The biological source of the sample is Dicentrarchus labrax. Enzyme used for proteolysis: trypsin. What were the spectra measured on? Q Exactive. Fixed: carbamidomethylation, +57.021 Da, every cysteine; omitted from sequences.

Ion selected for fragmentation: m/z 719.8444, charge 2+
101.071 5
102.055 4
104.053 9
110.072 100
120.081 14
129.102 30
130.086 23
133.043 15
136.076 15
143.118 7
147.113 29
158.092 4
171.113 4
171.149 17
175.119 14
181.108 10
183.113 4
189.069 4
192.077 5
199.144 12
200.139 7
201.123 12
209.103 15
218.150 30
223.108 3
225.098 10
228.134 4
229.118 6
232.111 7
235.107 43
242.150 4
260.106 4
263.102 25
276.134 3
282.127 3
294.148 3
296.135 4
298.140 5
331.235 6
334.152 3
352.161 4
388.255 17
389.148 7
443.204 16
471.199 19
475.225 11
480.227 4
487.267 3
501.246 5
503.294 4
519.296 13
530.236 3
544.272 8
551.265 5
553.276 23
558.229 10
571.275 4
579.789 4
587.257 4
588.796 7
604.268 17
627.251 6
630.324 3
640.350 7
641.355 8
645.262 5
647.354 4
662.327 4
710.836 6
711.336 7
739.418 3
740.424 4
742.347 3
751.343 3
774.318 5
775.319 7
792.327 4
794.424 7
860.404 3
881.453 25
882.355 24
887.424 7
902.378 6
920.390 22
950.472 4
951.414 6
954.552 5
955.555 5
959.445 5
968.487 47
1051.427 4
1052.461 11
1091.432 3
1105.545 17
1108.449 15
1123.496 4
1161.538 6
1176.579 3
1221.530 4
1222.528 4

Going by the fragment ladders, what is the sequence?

The neutral mass of the precursor (m/z 719.8444, 2+) is 1437.674 Da.

y ladder as read from the C-terminus, with water plus a proton (19.018) as the base:
y1 147.113: +128.095 = K
y2 218.150: +71.037 = A
y3 331.235: +113.085 = L/I
y4 388.255: +57.020 = G
y5 519.296: +131.041 = M
y6 647.354: +128.058 = Q
y7 794.424: +147.070 = F
y8 881.453: +87.029 = S
y9 968.487: +87.034 = S
y10 1105.545: +137.058 = H
y11 1176.579: +71.034 = A
Intact peptide (MH+) less the final y ion: 262.10 = possibly D + F

b ions in order from the N-terminus, measured from a proton (1.007):
b2 263.102: +262.095 = possibly D + F, or M + M
b4 471.199: +208.097 = possibly A + H
b5 558.229: +87.030 = S
b6 645.262: +87.033 = S
b7 792.327: +147.065 = F
b8 920.390: +128.063 = Q
b9 1051.427: +131.037 = M
b10 1108.449: +57.022 = G
b11 1221.530: +113.081 = L/I
Spacing between the final b ion and MH+ minus water: 199.14 = possibly A + K

Putting the steps together: {262.095}AHSSFQMGLAK. This is not a full sequence. L stands for leucine or isoleucine, which have the same mass.

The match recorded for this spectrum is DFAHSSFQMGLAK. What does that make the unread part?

- DF: calculated 262.095, observed 262.095
Calculated mass 1437.671 Da; observed 1437.674 Da.

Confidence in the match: 99%
Peak annotations: Q immonium 101.071 | M immonium 104.053 | H immonium 110.072 | F immonium 120.081 | y1-H2O 129.102 | y1-NH3 130.086 | internal GL-CO 143.118 | y1 147.113 | internal GL 171.113 | internal AH-CO 181.108 | internal MG 189.069 | y2-H2O 200.139 | y2-NH3 201.123 | internal AH 209.103 | y2 218.150 | internal HS 225.098 | internal QM-CO 232.111 | a2 235.107 | internal GLA 242.150 | internal QM 260.106 | b2 263.102 | internal FQ 276.134 | internal AHS 296.135 | y3 331.235 | y4 388.255 | a4 443.204 | b4 471.199 | y5 519.296 | a5 530.236 | y10-H2O^2+ 544.272 | y10^2+ 553.276 | b5 558.229 | y11-H2O^2+ 579.789 | y11^2+ 588.796 | b6-H2O 627.251 | y6-NH3 630.324 | b6 645.262 | y6 647.354 | y12^2+ 662.327 | parent-H2O^2+ 710.836 | parent-H2O^2+ isotope 711.336 | b7-H2O 774.318 | b7 792.327 | y7 794.424 | y8 881.453 | b8-H2O 902.378 | b8 920.390 | y9-H2O 950.472 | y9 968.487 | b9 1051.427 | b10-NH3 1091.432 | y10 1105.545 | b10 1108.449 | y11 1176.579 | b11 1221.530 | b11 isotope 1222.528